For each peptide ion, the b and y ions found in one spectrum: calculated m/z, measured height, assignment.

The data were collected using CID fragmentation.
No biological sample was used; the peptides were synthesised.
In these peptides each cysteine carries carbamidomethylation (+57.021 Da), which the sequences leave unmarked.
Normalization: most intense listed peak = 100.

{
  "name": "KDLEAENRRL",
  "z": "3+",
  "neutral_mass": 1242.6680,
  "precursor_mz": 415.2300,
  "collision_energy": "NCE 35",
  "productMz": [122.568,132.102,144.605,179.110,222.656,243.632,244.129,279.150,279.677,288.203,343.671,344.198,357.213,379.717,400.693,444.238,444.304,486.256,500.780,556.794,558.294,558.347,686.336,687.390,758.427,800.378,887.469],
  "I": [1,1,1,1,1,1,1,1,1,1,1,1,1,1,1,1,1,3,78,1,100,100,7,3,1,1,1],
  "label": ["b2(2+)","y1","y2(2+)","b3(2+)","y3(2+)","b4(2+)","b2","b5(2+)","y4(2+)","y2","b6(2+)","y5(2+)","b3","y6(2+)","b7(2+)","y7(2+)","y3","b4","y8(2+)","b9(2+)","y9(2+)","y4","b6","y5","y6","b7","y7"]
}

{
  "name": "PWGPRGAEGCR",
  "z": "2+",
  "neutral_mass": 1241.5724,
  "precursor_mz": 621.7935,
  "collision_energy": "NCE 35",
  "productMz": [175.119,284.139,297.661,325.140,326.172,335.150,341.161,392.171,403.190,426.212,438.214,451.717,480.227,521.214,534.738,573.267,592.251,594.315,649.272,651.336,722.373,805.373,851.416,902.426,908.437,959.448,1068.468,1145.527],
  "I": [4,28,1,1,1,6,9,89,2,3,2,9,38,8,8,26,29,22,36,4,9,1,100,1,7,7,18,1],
  "label": ["y1","b2","b5(2+)","y6(2+)","b6(2+)","y2","b3","y3","y7(2+)","b8(2+)","b4","y8(2+)","y9(2+)","y4","b10(2+)","y10(2+)","y5","b5","y6","b6","b7","y7","b8","y8","b9","y9","b10","y10"]
}

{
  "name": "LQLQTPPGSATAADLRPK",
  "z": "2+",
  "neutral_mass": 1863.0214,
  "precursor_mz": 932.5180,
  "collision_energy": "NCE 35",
  "productMz": [355.234,400.267,483.293,513.351,515.288,543.799,584.340,592.325,628.378,640.852,681.393,691.375,699.415,755.405,770.452,778.446,810.939,811.947,835.467,859.465,871.500,875.976,942.537,993.536,1029.569,1086.590,1094.584,1165.621,1183.643,1236.658,1280.696,1351.685,1381.743,1464.769,1509.802,1620.870,1622.886,1717.923],
  "I": [2,1,3,25,2,2,12,2,5,14,1,9,3,5,5,1,1,13,4,6,10,4,5,3,3,4,1,1,9,1,100,14,15,1,3,3,7,2],
  "label": ["b3","y3","b4","y4","y10(2+)","y11(2+)","b5","y12(2+)","y5","y13(2+)","b6","y14(2+)","y6","y15(2+)","y7","b7","b16(2+)","y16(2+)","b8","b17(2+)","y8","y17(2+)","y9","b10","y10","y11","b11","b12","y12","b13","y13","b14","y14","b15","y15","b16","y16","b17"]
}